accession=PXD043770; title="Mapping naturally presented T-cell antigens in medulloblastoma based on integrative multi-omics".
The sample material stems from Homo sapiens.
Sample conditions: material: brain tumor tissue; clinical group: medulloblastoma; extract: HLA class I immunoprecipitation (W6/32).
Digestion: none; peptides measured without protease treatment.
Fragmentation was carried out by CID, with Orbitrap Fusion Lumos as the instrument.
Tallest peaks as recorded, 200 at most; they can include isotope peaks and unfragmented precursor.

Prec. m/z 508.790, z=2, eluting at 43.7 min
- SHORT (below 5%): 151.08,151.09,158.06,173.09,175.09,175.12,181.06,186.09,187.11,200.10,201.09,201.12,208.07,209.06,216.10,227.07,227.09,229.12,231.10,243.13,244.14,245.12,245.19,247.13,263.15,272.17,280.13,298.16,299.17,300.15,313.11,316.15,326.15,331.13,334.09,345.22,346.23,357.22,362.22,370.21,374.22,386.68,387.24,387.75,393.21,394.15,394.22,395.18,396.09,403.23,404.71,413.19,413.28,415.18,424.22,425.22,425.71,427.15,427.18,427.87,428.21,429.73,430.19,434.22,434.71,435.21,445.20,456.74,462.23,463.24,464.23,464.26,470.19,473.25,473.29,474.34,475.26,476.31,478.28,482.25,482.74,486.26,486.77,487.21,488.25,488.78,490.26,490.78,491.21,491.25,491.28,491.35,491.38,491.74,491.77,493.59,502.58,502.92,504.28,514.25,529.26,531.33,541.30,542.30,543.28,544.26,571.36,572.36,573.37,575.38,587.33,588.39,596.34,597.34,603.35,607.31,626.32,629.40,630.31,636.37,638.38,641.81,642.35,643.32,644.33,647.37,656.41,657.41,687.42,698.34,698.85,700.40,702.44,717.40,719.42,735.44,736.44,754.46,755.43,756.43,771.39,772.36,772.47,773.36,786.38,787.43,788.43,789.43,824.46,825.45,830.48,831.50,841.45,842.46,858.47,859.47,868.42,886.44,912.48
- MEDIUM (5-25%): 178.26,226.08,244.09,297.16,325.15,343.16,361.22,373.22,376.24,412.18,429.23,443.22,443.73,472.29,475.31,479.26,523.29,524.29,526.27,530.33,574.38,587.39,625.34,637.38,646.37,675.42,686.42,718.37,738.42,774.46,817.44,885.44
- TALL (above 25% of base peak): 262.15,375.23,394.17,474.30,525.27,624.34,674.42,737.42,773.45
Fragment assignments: y1 +R 175.12, y2 +S 262.15, y3 +I 375.23, y4 +V 474.30, y5 +L 587.39, y6 +S 674.42, y7++ +V 387.24, b2 +EN 244.09, b3 +V 343.16, b4 +S 430.19, b5 +L 543.28, b7 +VI 755.43, b8 +S 842.46, y2-H2O 244.14, y2-NH3 245.12, y3-H2O 357.22, y6-H2O 656.41, b2-H2O 226.08, b2-NH3 227.07, b3-H2O 325.15, b4-H2O 412.18, b5-H2O 525.27, b6-H2O 624.34, b7-H2O 737.42, b8-H2O 824.46, a2 216.10, internal VS 187.11, internal SL 201.12, internal SLVI 413.28, b2-H2O isotope 227.09, y2 isotope 263.15, b3-H2O isotope 326.15, y3 isotope 376.24, y7++ isotope 387.75, b4-H2O isotope 413.19, y4 isotope 475.31, y4 2nd isotope 476.31, b5-H2O isotope 526.27, y5 isotope 588.39, b6-H2O isotope 625.34, y6-H2O isotope 657.41, y6 isotope 675.42, b7-H2O isotope 738.42, b7 isotope 756.43
Top hit: ENVSLVISR (99%)
Share of listed intensity explained: 57%
Bond coverage: 7 of 8
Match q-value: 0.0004
Protein's organism: Homo sapiens
Observed mass: 1015.565 Da
Likely also present: ELAQVIVSR/2 at m/z 507.80, with b2 243.13, y3 361.22, b5 541.30, y5 573.37, y7 772.47